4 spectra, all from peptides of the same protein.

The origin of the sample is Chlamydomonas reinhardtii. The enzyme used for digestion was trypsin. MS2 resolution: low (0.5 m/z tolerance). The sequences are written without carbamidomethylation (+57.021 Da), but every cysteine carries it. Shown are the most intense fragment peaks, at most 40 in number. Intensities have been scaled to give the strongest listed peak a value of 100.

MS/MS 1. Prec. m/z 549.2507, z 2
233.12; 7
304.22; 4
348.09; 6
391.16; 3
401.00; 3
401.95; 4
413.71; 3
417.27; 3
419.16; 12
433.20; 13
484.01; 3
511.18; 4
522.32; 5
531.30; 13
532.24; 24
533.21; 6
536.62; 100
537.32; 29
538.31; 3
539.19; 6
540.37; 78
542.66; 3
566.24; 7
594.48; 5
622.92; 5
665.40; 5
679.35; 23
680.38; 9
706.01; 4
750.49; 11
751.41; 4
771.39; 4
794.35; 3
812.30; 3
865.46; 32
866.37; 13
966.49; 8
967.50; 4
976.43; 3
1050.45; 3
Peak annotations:
- 304.22: y2 +ER
- 433.20: y3 +E
- 532.24: y4 +V
- 679.35: y5 +F
- 750.49: y6 +A
- 865.46: y7 +D
- 966.49: y8 +T
- 233.12: b2 +MT
- 348.09: b3 +D
- 419.16: b4 +A
- 566.24: b5 +F
- 665.40: b6 +V
- 794.35: b7 +E
- 391.16: a4
- 540.37: precursor-H2O^2+
- 533.21: y4 M+1
- 680.38: y5 M+1
- 751.41: y6 M+1
- 866.37: y7 M+1
- 967.50: y8 M+1
Possible sequences: {"MTDAFVEER": "very strong"}

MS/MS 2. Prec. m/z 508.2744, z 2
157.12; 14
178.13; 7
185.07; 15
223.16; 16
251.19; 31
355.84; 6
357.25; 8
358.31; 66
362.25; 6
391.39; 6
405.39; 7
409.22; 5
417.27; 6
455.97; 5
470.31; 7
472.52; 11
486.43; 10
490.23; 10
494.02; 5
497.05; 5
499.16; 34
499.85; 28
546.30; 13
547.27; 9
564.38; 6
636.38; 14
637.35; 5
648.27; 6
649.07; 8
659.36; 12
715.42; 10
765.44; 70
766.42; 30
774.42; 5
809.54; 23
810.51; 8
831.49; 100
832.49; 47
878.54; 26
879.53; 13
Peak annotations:
- 417.27: y5
- 546.30: y6 +E
- 659.36: y7 +L
- 774.42: y8 +D
- 831.49: y9 +G
- 185.07: b2 +AI
- 357.25: b4 +GD
- 470.31: b5 +L
- 157.12: a2
- 499.16: precursor-H2O^2+
- 832.49: y9 M+1
Possible sequences: {"AIGDLEAAGAK": "very strong"}

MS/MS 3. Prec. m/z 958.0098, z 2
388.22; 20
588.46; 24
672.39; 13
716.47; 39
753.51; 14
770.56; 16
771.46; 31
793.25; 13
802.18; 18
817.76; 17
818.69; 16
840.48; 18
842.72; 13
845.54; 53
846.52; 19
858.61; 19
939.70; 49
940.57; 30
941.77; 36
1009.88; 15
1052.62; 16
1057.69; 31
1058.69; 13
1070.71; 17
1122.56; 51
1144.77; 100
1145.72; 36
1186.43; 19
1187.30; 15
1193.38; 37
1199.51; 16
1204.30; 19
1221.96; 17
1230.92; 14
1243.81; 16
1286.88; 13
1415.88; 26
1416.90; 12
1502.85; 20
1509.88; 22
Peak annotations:
- 388.22: y4
- 588.46: y6 +SI
- 716.47: y7 +Q
- 845.54: y8 +E
- 1057.69: y10 +VL
- 1144.77: y11 +S
- 1243.81: y12 +V
- 1415.88: y14 +GD
- 1502.85: y15 +S
- 672.39: b7
- 771.46: b8 +V
- 858.61: b9 +S
- 1070.71: b11 +VL
- 753.51: b8-H2O
- 840.48: b9-H2O
- 1052.62: b11-H2O
- 1509.88: b15-H2O
- 846.52: y8 M+1
- 1058.69: y10 M+1
- 1145.72: y11 M+1
- 1416.90: y14 M+1
Possible sequences: {"VAELSGDVSVLEQSIAAAR": "very strong"}

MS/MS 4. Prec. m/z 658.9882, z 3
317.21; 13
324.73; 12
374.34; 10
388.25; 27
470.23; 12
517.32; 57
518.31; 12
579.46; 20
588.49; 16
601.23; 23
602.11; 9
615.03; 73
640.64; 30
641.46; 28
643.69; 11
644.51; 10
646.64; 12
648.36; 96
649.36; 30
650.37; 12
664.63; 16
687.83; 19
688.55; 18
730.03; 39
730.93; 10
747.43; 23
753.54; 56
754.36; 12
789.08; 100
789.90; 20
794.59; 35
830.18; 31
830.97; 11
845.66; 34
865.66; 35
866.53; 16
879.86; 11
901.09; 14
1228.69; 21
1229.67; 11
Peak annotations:
- 317.21: y3 +AAR
- 388.25: y4 +A
- 517.32: y5 +E
- 648.36: y6 +M
- 324.73: y6^2+
- 747.43: y7 +V
- 374.34: y7^2+
- 588.49: y11^2+
- 687.83: y13^2+ +AQ
- 753.54: y14^2+ +M
- 789.08: y15^2+ +A
- 845.66: y16^2+ +L
- 470.23: b5
- 601.23: b6 +M
- 1228.69: b12
- 615.03: b12^2+
- 664.63: b13^2+ +V
- 730.03: b14^2+ +M
- 794.59: b15^2+ +E
- 830.18: b16^2+ +A
- 865.66: b17^2+ +A
- 901.09: b18^2+ +A
- 579.46: b11^2+ or y11-H2O^2+
- 518.31: y5 M+1
- 602.11: b6 M+1
- 649.36: y6 M+1
- 1229.67: b12 M+1
Possible sequences: {"GDLLAMAQHYGAVMEAAAR": "very strong"}

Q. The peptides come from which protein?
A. PX domain-containing protein (CHLRE_10g462300v5, A0A2K3DBZ6).

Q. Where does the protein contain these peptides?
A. MTDAFVEER (365-373), AIGDLEAAGAK (637-647), VAELSGDVSVLEQSIAAAR (659-677), GDLLAMAQHYGAVMEAAAR (700-718).

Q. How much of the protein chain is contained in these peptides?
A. Sequence coverage is 7% (58 of 887 residues).